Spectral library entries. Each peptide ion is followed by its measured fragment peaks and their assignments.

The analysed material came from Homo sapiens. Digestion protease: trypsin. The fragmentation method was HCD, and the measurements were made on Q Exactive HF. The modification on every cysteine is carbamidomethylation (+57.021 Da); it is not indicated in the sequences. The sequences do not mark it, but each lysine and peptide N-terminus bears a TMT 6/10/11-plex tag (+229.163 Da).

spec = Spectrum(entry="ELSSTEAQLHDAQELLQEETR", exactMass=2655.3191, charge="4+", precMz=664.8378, mzs=[110.072, 115.087, 116.071, 144.077, 157.097, 158.092, 169.133, 175.119, 195.076, 197.128, 199.180, 200.103, 201.087, 212.103, 213.087, 230.170, 230.176, 231.097, 240.098, 241.082, 242.150, 251.150, 253.093, 258.108, 259.092, 259.140, 268.165, 270.181, 276.166, 306.119, 313.103, 322.653, 324.130, 330.166, 331.218, 341.156, 341.218, 355.221, 356.197, 359.212, 366.177, 376.275, 384.140, 384.296, 387.198, 397.208, 405.209, 429.724, 438.729, 452.189, 472.297, 473.328, 474.248, 477.209, 498.339, 516.241, 526.251, 534.252, 541.318, 559.329, 565.273, 581.231, 612.382, 628.350, 644.300, 645.282, 646.360, 655.293, 658.360, 662.310, 684.869, 692.408, 694.314, 709.434, 711.855, 712.351, 720.861, 726.329, 729.398, 740.356, 747.408, 756.380, 764.893, 771.445, 775.394, 806.412, 809.366, 820.409, 848.457, 862.935, 871.434, 876.452, 884.930, 888.477, 900.487, 947.487, 964.514, 1047.552, 1075.546, 1188.630], intensities=[70, 7, 6, 7, 36, 20, 32, 42, 8, 27, 8, 12, 7, 14, 13, 14, 17, 8, 12, 18, 12, 13, 40, 11, 9, 18, 15, 42, 83, 9, 8, 13, 10, 8, 7, 9, 9, 19, 10, 31, 13, 7, 11, 9, 8, 13, 27, 13, 8, 14, 28, 22, 14, 7, 17, 10, 8, 57, 7, 33, 11, 11, 19, 17, 28, 36, 21, 7, 11, 97, 7, 7, 7, 100, 7, 9, 91, 8, 22, 9, 21, 42, 28, 9, 63, 10, 10, 42, 7, 6, 7, 46, 33, 13, 25, 37, 11, 10, 72, 54], annotation=["Imm-H", "", "", "", "", "y1-17", "", "y1", "", "", "", "int AQ", "int EA", "", "int TE-18", "cleaved tag", "", "int TE", "int QE-18", "int EE-18", "int QL", "int LH", "int HD", "int QE", "int EE", "y2-17", "", "", "y2", "", "", "y5-18^2", "int HDA", "", "a1", "", "", "", "", "b1", "int LHD", "", "", "", "y3-18", "", "y3", "", "", "int HDAQ", "b2", "", "", "", "", "y4-18", "", "y4", "b3-18", "b3", "", "", "", "b4-18", "y5-18", "y5-17", "b4", "", "", "y5", "", "", "", "", "b11-18^2", "b11-17^2", "b11^2", "", "b5-18", "", "b5", "b12^2", "", "", "y6", "", "", "b13^2", "a6", "", "", "b6", "b14^2", "y7", "", "b7", "", "a8", "b8", "b9"])
Certainty: 0.99

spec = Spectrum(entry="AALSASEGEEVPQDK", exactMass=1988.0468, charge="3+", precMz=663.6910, mzs=[115.087, 136.076, 141.066, 148.060, 159.076, 169.061, 170.045, 171.076, 173.150, 175.119, 176.160, 181.061, 183.113, 186.153, 187.071, 188.160, 189.087, 195.076, 198.124, 199.071, 201.123, 217.082, 226.119, 227.066, 228.098, 230.170, 230.176, 231.097, 241.082, 248.180, 256.093, 259.092, 270.108, 273.212, 274.103, 277.678, 281.077, 286.683, 298.103, 301.179, 301.207, 310.184, 313.197, 313.244, 316.114, 330.270, 341.145, 344.249, 347.708, 350.197, 356.713, 358.710, 365.718, 372.244, 376.275, 385.135, 403.146, 407.237, 409.135, 421.234, 449.745, 457.333, 458.751, 485.328, 487.251, 491.302, 505.262, 542.350, 544.366, 554.350, 559.289, 562.295, 572.360, 597.392, 601.352, 602.334, 615.403, 619.361, 625.387, 629.346, 643.397, 681.376, 698.402, 702.435, 712.419, 715.410, 716.413, 730.429, 813.466, 815.482, 831.477, 841.461, 859.472, 898.482, 916.493, 1017.542, 1027.526, 1045.536, 1146.584, 1174.578], intensities=[10, 5, 7, 2, 10, 4, 7, 1, 3, 2, 2, 2, 4, 2, 26, 2, 2, 1, 4, 9, 2, 9, 8, 2, 5, 44, 3, 2, 12, 2, 2, 7, 3, 6, 6, 2, 3, 1, 8, 6, 14, 1, 4, 2, 6, 2, 3, 5, 2, 7, 9, 18, 3, 31, 60, 2, 2, 2, 1, 7, 4, 6, 3, 39, 1, 41, 2, 1, 3, 15, 2, 3, 39, 2, 3, 16, 7, 30, 15, 2, 41, 2, 2, 5, 19, 2, 100, 32, 2, 3, 7, 10, 24, 2, 23, 8, 2, 20, 4, 14], annotation=["", "", "int SA-18", "", "int SA", "int EG-18", "", "", "", "", "", "", "int LS-18", "", "int EG", "", "int SE-28", "", "int PQ-28", "int SE-18", "int LS", "int SE", "int PQ", "", "", "cleaved tag", "", "int EE-28", "int EE-18", "", "int SEG-18", "int EE", "", "a1", "int SEG", "", "", "", "int EGE-18", "y3-18^2", "b1", "y3^2", "", "", "int EGE", "", "int PQD", "a2", "", "y4-17^2", "", "y4^2", "", "b2", "y1", "", "int SEGE", "", "", "", "", "a3", "", "b3", "", "y2", "", "", "a4", "b4-18", "", "", "b4", "", "y3-18", "y3-17", "a5", "y3", "b5-18", "", "b5", "", "y4-18", "a6", "b6-18", "", "y4", "b6", "", "y5", "a7", "b7-18", "b7", "b8-18", "b8", "a9", "b9-18", "b9", "a10", "b10"])
Certainty: 0.99

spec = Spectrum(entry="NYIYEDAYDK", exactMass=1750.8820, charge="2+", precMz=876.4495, mzs=[110.072, 136.076, 138.055, 155.126, 158.093, 159.139, 173.150, 175.119, 175.156, 176.160, 176.166, 185.127, 186.087, 186.153, 188.160, 188.166, 201.123, 208.357, 208.363, 227.102, 229.167, 229.173, 230.170, 230.176, 247.197, 248.181, 249.160, 271.176, 273.213, 278.113, 293.113, 299.192, 313.244, 316.218, 330.270, 331.254, 337.184, 343.210, 344.213, 345.196, 345.205, 353.158, 359.249, 370.161, 375.273, 376.276, 384.296, 408.140, 462.256, 479.178, 479.281, 480.266, 484.248, 491.303, 497.380, 506.274, 506.294, 507.276, 508.261, 514.372, 515.375, 516.268, 571.285, 575.339, 592.366, 601.358, 603.334, 620.361, 629.354, 654.366, 695.516, 725.403, 727.419, 745.464, 755.428, 757.410, 770.442, 771.443, 783.423, 840.430, 884.474, 912.466, 951.464, 969.473, 1010.472, 1027.493, 1058.500, 1098.531, 1132.536, 1157.577, 1233.605, 1245.625, 1261.601, 1376.625, 1408.685, 1593.777, 1594.773, 1594.881, 1596.777, 1597.771], intensities=[4, 12, 2, 2, 2, 2, 9, 8, 3, 7, 2, 2, 1, 6, 8, 2, 1, 4, 6, 1, 4, 1, 100, 13, 3, 3, 2, 3, 2, 1, 2, 1, 2, 14, 1, 2, 1, 2, 58, 2, 2, 1, 2, 5, 2, 63, 6, 4, 2, 1, 43, 1, 2, 11, 3, 2, 2, 65, 2, 2, 3, 4, 1, 5, 10, 3, 1, 29, 2, 9, 1, 23, 2, 4, 4, 1, 2, 29, 10, 8, 2, 8, 2, 4, 2, 25, 5, 5, 9, 1, 1, 3, 3, 5, 2, 1, 2, 1, 2, 4], annotation=["", "Imm-Y", "", "", "", "", "", "", "", "", "", "", "", "", "", "", "", "", "", "", "", "", "cleaved tag", "", "", "", "", "", "", "", "int YE", "", "", "a1", "", "", "", "", "b1", "", "", "", "y1-17", "", "", "y1", "", "int YED", "", "int YEDA", "a2", "", "", "y2", "", "", "", "b2", "", "", "", "", "", "", "a3", "", "b3-17", "b3", "", "y3", "", "y4", "", "", "a4", "", "", "", "b4", "y5", "a5", "b5", "y6-18", "y6", "b6-17", "b6", "", "b7", "y7", "", "a8", "y8", "b8", "b9", "y9", "", "", "", "", ""])
Certainty: 0.99

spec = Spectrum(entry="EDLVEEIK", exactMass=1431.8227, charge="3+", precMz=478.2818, mzs=[110.072, 116.071, 118.062, 118.558, 118.560, 120.081, 124.929, 136.076, 143.081, 147.044, 149.045, 149.634, 157.097, 158.092, 163.175, 166.086, 167.055, 169.052, 173.150, 175.119, 183.113, 183.982, 185.127, 186.112, 186.153, 187.144, 195.077, 197.128, 201.123, 213.087, 215.139, 221.084, 225.043, 227.039, 229.118, 230.065, 230.170, 230.176, 231.097, 239.095, 241.081, 241.092, 242.150, 248.180, 256.150, 259.092, 262.049, 290.146, 299.062, 299.537, 300.987, 301.058, 304.369, 305.537, 308.160, 312.544, 331.217, 331.254, 343.981, 356.952, 359.212, 359.250, 365.750, 369.961, 375.273, 376.239, 376.275, 384.296, 387.971, 396.080, 402.255, 413.313, 444.085, 458.282, 473.236, 474.240, 489.359, 491.266, 559.329, 587.324, 600.392, 618.401, 653.326, 658.397, 686.392, 697.770, 711.426, 724.360, 729.435, 747.445, 787.438, 798.909, 814.445, 815.434, 848.159, 916.482, 944.477, 1035.478, 1168.734, 1179.114], intensities=[1, 1, 1, 1, 1, 11, 1, 6, 2, 1, 2, 1, 1, 2, 1, 2, 1, 1, 3, 7, 2, 1, 1, 1, 2, 1, 2, 7, 3, 3, 2, 1, 3, 2, 1, 1, 20, 4, 3, 3, 5, 2, 2, 2, 5, 2, 1, 1, 2, 2, 2, 2, 4, 1, 1, 1, 3, 3, 2, 1, 8, 2, 1, 5, 3, 2, 58, 3, 2, 1, 3, 1, 1, 1, 5, 100, 25, 1, 9, 52, 5, 10, 1, 5, 18, 1, 1, 2, 3, 12, 3, 1, 1, 11, 1, 2, 2, 1, 1, 1], annotation=["", "", "", "", "", "", "", "", "", "", "", "", "", "", "", "", "", "", "", "", "", "", "", "", "", "", "", "", "int DL-28", "", "", "", "", "", "int DL", "", "cleaved tag", "", "int EE-28", "", "int EE-18", "", "", "", "", "int EE", "", "", "", "", "", "", "", "", "", "", "a1", "", "", "", "b1", "y1-17", "", "", "", "", "y1", "", "", "", "", "", "", "", "", "b2", "y2", "", "a3", "b3", "y3-18", "y3", "", "a4", "b4", "", "", "", "y4-18", "y4", "a5", "", "", "b5", "", "a6", "b6", "", "", ""])
Certainty: 0.99

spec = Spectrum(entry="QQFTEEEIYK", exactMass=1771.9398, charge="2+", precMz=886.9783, mzs=[110.072, 120.081, 136.076, 138.055, 155.082, 155.126, 167.081, 173.150, 175.119, 175.156, 176.160, 176.166, 185.127, 186.153, 188.160, 229.167, 230.170, 230.176, 231.098, 231.113, 241.082, 247.197, 248.181, 259.093, 273.099, 276.134, 295.140, 304.370, 313.150, 330.234, 358.228, 360.140, 360.155, 370.125, 375.255, 376.275, 384.224, 385.220, 388.135, 412.219, 430.240, 452.213, 458.292, 471.188, 475.344, 486.287, 488.214, 489.182, 505.319, 539.339, 574.413, 605.361, 621.356, 633.356, 636.250, 637.864, 652.423, 673.382, 685.445, 690.377, 702.471, 706.409, 716.393, 734.403, 763.457, 764.309, 781.465, 789.503, 819.420, 835.452, 845.436, 846.422, 863.445, 868.545, 877.974, 878.467, 882.406, 892.495, 910.507, 964.494, 992.489, 1039.548, 1093.537, 1104.506, 1121.531, 1140.600, 1206.623, 1217.592, 1234.616, 1287.667, 1397.688, 1398.697, 1415.729, 1543.786, 1597.810, 1600.816, 1614.828, 1615.822, 1617.831, 1618.828], intensities=[2, 2, 5, 2, 2, 3, 2, 11, 3, 3, 5, 2, 2, 11, 6, 3, 100, 10, 2, 2, 4, 7, 3, 4, 2, 2, 6, 2, 9, 27, 44, 3, 3, 2, 6, 52, 4, 2, 4, 6, 6, 2, 10, 2, 15, 32, 2, 2, 2, 31, 6, 13, 2, 14, 2, 2, 13, 2, 2, 3, 2, 3, 3, 10, 3, 2, 10, 4, 2, 4, 3, 2, 15, 3, 2, 4, 2, 2, 8, 7, 20, 5, 7, 3, 30, 6, 2, 2, 10, 5, 3, 3, 5, 2, 2, 2, 2, 5, 4, 9], annotation=["", "Imm-F", "Imm-Y", "", "", "", "", "", "", "", "", "", "", "", "", "", "cleaved tag", "", "int TE", "", "int EE-18", "", "", "int EE", "", "int QF", "", "", "", "a1", "b1", "int TEE", "", "int EEE-18", "", "y1", "", "", "int EEE", "", "", "", "a2", "", "", "b2", "", "int TEEE", "", "y2", "", "a3", "", "b3", "", "", "y3", "", "", "", "", "a4", "b4-18", "b4", "y4-18", "", "y4", "", "", "a5", "b5-18", "b5-17", "b5", "", "parent-18^2", "parent-17^2", "", "y5-18", "y5", "a6", "b6", "y6", "a7", "b7-17", "b7", "y7", "a8", "b8-17", "b8", "y8", "b9", "y9-17", "y9", "", "", "", "", "", "", ""])
Certainty: 0.99